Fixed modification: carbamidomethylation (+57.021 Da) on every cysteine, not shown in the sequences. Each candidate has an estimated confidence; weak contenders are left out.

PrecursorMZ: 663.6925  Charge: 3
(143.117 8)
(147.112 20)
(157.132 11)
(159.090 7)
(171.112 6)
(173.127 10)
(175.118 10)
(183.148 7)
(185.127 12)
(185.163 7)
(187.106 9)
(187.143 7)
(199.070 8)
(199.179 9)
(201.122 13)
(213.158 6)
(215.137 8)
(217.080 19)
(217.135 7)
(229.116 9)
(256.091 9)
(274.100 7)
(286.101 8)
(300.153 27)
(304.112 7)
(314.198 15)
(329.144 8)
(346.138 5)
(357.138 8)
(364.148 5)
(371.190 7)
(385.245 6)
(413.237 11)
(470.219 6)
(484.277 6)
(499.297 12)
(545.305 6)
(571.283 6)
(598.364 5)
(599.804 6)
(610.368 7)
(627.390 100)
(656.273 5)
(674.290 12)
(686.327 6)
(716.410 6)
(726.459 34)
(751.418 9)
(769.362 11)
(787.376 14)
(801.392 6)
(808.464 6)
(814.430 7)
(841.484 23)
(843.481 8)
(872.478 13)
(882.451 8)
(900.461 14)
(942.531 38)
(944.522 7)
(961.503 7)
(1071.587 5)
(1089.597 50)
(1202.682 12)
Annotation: 143.12 internal VA-CO; 147.11 y1; 157.13 internal AL-CO; 171.11 internal VA; 185.13 internal AL; 199.07 b2-H2O; 201.12 y2-NH3; 217.08 b2; 229.12 internal DL; 256.09 internal N[+0.9840]SA-H2O; 274.10 internal N[+0.9840]SA; 286.10 b3-H2O; 300.15 internal LAD; 304.11 b3; 314.20 y6^2; 346.14 internal FTD-H2O; 357.14 b4-H2O; 364.15 internal FTD; 371.19 internal ALAD; 413.24 internal LADL; 470.22 b5-H2O; 545.31 y10^2; 610.37 y6-NH3; 627.39 y6; 674.29 b7; 726.46 y7; 751.42 y14^2; 769.36 b8-H2O; 787.38 b8; 841.48 y8; 843.48 y16^2; 882.45 b9-H2O; 900.46 b9; 942.53 y9; 1071.59 y10-H2O; 1089.60 y10; 1202.68 y11
Putative peptide: TN[+0.9840]SALADLIFTDVPGRVAK
Reliability: 0.98
Share of listed intensity explained: 74%
Backbone bonds with an ion: 11 of 18
Order not fixed by the main ion series: T1-N2, A4-L5, A6-D7, P14-A18

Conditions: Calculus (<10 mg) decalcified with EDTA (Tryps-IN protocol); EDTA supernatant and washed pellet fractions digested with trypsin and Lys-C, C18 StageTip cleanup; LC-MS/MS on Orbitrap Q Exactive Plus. Recorded for this sample: organism: Homo sapiens; material: dental calculus (archaeological). Enzyme used for proteolysis: trypsin. Tandem mass spectra were obtained on Q Exactive Plus by means of HCD fragmentation.